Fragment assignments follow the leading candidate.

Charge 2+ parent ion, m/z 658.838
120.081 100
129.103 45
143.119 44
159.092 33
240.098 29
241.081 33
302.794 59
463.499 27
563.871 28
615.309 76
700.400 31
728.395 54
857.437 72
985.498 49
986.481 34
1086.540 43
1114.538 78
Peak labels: b5 (615.309), b6 (728.395), b7 (857.437), b8 (985.498), b9 (1114.538), a6 (700.400), a9 (1086.540)
First choice: SRLEELEQEIA
Confidence in the match: confident, 99%
PTMs: none; Elemental formula: C55H93N15O22; Theoretical neutral mass: 1315.6620 Da; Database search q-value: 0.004; Measured neutral mass: 1315.661 Da; Stretches of unproven order: S1-E5, I10-A11

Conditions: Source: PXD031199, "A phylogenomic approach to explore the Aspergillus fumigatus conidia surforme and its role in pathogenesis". Experimental condition: material: conidial surface peptides (trypsin shaving); medium: potato dextrose agar. The protease here was trypsin. Which instrument? Q Exactive HF.